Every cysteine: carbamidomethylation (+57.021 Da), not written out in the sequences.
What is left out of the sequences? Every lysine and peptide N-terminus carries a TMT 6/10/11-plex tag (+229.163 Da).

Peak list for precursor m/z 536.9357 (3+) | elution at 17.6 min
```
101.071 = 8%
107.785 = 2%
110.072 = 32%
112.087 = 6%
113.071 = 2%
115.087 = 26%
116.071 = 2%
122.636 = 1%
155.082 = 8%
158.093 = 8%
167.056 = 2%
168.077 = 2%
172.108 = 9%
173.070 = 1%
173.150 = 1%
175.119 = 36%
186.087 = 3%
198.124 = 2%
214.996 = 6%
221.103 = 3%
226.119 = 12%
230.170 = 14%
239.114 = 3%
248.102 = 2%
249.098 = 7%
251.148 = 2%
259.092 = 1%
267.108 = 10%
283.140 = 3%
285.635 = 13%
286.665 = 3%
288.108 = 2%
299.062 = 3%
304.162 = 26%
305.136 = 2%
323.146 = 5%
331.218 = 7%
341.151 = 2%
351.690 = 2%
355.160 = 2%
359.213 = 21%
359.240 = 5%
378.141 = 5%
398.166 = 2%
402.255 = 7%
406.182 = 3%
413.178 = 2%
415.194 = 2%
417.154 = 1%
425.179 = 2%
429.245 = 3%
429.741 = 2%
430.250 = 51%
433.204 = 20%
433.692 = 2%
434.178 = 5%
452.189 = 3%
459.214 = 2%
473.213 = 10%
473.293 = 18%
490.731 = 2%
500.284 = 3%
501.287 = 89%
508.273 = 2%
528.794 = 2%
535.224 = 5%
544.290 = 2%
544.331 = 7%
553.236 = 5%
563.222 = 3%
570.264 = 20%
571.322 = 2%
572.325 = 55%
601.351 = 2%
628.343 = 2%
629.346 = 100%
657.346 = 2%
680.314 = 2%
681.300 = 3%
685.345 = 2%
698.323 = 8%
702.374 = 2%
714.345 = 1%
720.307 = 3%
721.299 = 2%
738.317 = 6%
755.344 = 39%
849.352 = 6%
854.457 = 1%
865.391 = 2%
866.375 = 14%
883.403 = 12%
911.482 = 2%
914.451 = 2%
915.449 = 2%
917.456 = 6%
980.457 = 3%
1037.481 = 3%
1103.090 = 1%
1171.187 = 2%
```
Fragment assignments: y_1+ (175.119), y_2+ (304.162), y_3+ (433.204), y_4+ (570.264), y_4++ (285.635), y_5+ (698.323), y_6+ (755.344), y_7+ (883.403), y_8+ (980.457), y_8++ (490.731), y_9+ (1037.481), b_1+ (359.213), b_2+ (430.250), b_3+ (501.287), b_4+ (572.325), b_5+ (629.346), b_7+ (854.457), b_8+ (911.482), y_1-NH3+ (158.093), y_3-H2O+ (415.194), y_4-NH3+ (553.236), y_5-H2O+ (680.314), y_5-NH3+ (681.300), y_5-NH3++ (341.151), y_6-NH3+ (738.317), y_7-H2O+ (865.391), y_7-NH3+ (866.375), y_7-NH3++ (433.692), a_1+ (331.218), a_2+ (402.255), a_3+ (473.293), a_4+ (544.331), a_5+ (601.351), GP internal (155.082), QG internal (186.087), PQ-CO internal (198.124), PQ internal (226.119), HE-CO internal (239.114), HE-H2O internal (249.098), EE internal (259.092), HE internal (267.108), GPQ internal (283.140), GQH internal (323.146), GQHE internal (452.189), imm Q (101.071), imm H (110.072), imm R-NH3 (112.087), cleaved tag (230.170)
Putative peptide: EAAAGPQGQHEER (99%)
Mods: only the fixed ones
Chemical formula: C63[13C]4H106N21[15N]O24
Error: -0.1 ppm
Intensity explained: 81%
Cleavages seen: 12 of 12
Protein match: Microtubule-associated protein 1S (Map1s, Q8C052)
Protein positions: 306-318
Taxon: Mus musculus
Precursor neutral mass: 1607.785 Da
Order taken from the database: none

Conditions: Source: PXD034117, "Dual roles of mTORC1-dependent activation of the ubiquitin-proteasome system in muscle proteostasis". Origin (species): Mus musculus. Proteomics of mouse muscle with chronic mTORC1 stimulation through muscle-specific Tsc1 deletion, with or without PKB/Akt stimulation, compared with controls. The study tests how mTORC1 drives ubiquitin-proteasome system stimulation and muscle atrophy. The sample: material: skeletal muscle. Digest: trypsin. For these measurements the instrument was Q Exactive HF.